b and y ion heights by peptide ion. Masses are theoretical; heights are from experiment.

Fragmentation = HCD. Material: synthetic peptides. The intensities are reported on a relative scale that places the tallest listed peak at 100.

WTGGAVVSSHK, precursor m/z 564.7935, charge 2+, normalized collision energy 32
147.1128=5 <y1>
284.1717=12 <y2>
288.1343=21 <b2>
328.6899=1 <y6²⁺>
345.1557=1 <b3>
364.2085=1 <y7²⁺>
371.2037=9 <y3>
402.1772=1 <b4>
421.2299=5 <y9²⁺>
458.2358=26 <y4>
471.7538=5 <y10²⁺>
473.2143=2 <b5>
557.3042=29 <y5>
572.2827=2 <b6>
656.3726=16 <y6>
727.4097=6 <y7>
784.4312=14 <y8>
841.4526=100 <y9>
942.5003=45 <y10>

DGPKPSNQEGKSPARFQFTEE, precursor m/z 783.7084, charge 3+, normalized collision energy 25
148.0604=36 <y1>
270.1085=9 <b3>
277.1030=30 <y2>
378.1507=29 <y3>
398.2034=14 <b4>
412.6985=18 <b8²⁺>
525.2191=23 <y4>
562.7722=6 <y9²⁺>
569.7780=19 <b11²⁺>
582.2882=10 <b6>
606.2882=12 <y10²⁺>
613.2940=99 <b12²⁺>
670.3357=12 <y11²⁺>
696.3311=36 <b7>
697.3389=16 <b14²⁺>
698.8464=37 <y12²⁺>
775.3895=23 <b15²⁺>
824.3897=23 <b8>
848.9237=18 <b16²⁺>
912.9530=37 <b17²⁺>
953.4323=55 <b9>
956.4472=9 <y7>
976.4609=100 <y17²⁺>
986.4872=37 <b18²⁺>
1010.4537=30 <b10>
1027.4844=10 <y8>
1037.0111=39 <b19²⁺>
1101.5323=23 <b20²⁺>
1124.5371=90 <y9>
1138.5487=13 <b11>
1211.5691=49 <y10>
1396.6855=9 <y12>

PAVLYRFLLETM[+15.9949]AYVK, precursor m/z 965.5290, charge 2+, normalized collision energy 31
147.1128=71 <y1>
169.0972=36 <b2>
246.1812=54 <y2>
268.1656=36 <b3>
409.2445=36 <y3>
480.2816=30 <y4>
601.8502=36 <b10²⁺>
652.3741=22 <b11²⁺>
700.4141=29 <b6>
725.8918=21 <b12²⁺>
761.4103=47 <b13²⁺>
892.4762=17 <b15²⁺>
960.5665=41 <b8>
1073.6506=61 <b9>
1202.6932=100 <b10>
1303.7408=39 <b11>
1521.8134=29 <b13>

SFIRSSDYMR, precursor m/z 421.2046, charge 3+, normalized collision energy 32
175.1190=32 <y1>
235.1077=5 <b2>
306.1594=7 <y2>
457.7111=14 <y7²⁺>
469.2228=25 <y3>
504.2929=1 <b4>
514.2531=100 <y8²⁺>
584.2497=5 <y4>
587.7873=26 <y9²⁺>
671.2817=2 <y5>
758.3138=13 <y6>
793.3839=3 <b7>

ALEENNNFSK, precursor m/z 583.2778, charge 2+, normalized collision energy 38
147.1128=31 <y1>
185.1284=100 <b2>
234.1448=60 <y2>
314.1711=11 <b3>
381.2133=38 <y3>
495.2562=32 <y4>
609.2991=38 <y5>
723.3420=40 <y6>
852.3846=58 <y7>
981.4272=68 <y8>

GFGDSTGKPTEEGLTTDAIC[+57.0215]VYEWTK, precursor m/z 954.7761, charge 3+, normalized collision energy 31
147.1128=21 <y1>
205.0972=23 <b2>
248.1605=31 <y2>
262.1186=19 <b3>
377.1456=7 <b4>
434.2398=50 <y3>
464.1776=9 <b5>
493.2260=8 <y7²⁺>
563.2824=35 <y4>
622.2467=6 <b7>
632.2780=9 <b13²⁺>
726.3457=58 <y5>
739.3439=11 <b15²⁺>
750.3417=23 <b8>
800.3898=5 <y13²⁺>
825.4141=31 <y6>
847.3945=9 <b9>
985.4448=100 <y7>
1098.5288=42 <y8>
1169.5659=28 <y9>
1206.5273=10 <b12>
1263.5488=25 <b13>
1284.5929=25 <y10>
1376.6328=20 <b14>
1385.6406=24 <y11>
1486.6882=16 <y12>

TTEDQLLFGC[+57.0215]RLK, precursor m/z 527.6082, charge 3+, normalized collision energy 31
147.1128=13 <y1>
203.1026=28 <b2>
260.1969=4 <y2>
390.7129=14 <y6²⁺>
416.2980=2 <y3>
447.2549=5 <y7²⁺>
503.7970=4 <y8²⁺>
567.8262=17 <y9²⁺>
575.2308=3 <b5>
625.3397=38 <y10²⁺>
633.3501=41 <y5>
688.3148=6 <b6>
689.8610=100 <y11²⁺>
740.3848=33 <y12²⁺>
780.4185=58 <y6>
893.5026=24 <y7>
1006.5866=7 <y8>

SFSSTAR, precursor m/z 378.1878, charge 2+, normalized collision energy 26
175.1190=6 <y1>
235.1077=12 <b2>
246.1561=2 <y2>
322.1397=2 <b3>
347.2037=3 <y3>
434.2358=13 <y4>
521.2678=100 <y5>
668.3362=3 <y6>